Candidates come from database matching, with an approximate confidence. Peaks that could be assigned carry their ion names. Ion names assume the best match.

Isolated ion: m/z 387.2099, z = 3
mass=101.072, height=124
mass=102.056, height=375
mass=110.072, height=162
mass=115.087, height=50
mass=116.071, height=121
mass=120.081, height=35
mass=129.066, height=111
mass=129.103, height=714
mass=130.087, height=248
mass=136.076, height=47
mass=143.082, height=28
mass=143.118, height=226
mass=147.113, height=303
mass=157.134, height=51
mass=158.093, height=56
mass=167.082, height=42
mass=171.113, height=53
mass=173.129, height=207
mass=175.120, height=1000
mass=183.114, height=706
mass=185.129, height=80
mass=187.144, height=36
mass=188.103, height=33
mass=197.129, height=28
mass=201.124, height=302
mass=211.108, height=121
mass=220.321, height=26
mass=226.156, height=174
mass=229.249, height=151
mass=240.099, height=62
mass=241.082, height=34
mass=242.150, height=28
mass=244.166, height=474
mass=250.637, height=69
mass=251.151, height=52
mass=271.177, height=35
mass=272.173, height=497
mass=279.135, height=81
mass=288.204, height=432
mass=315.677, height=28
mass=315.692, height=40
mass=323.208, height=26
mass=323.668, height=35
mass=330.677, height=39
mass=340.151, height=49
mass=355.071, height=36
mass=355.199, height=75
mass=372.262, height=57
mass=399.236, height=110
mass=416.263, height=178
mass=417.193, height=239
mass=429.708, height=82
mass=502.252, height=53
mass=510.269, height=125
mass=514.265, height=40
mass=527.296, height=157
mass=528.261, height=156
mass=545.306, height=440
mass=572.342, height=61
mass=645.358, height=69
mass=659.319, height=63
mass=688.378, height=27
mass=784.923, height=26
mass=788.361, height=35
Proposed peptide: none found
Observed mass: 1158.608 Da

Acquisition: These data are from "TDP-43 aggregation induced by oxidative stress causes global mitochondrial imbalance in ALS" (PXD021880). The biological source of the sample is Mus musculus. The proteins were cleaved with trypsin. The instrument was Q Exactive HF. The software merged each recognised isotope cluster into one peak at charge 1.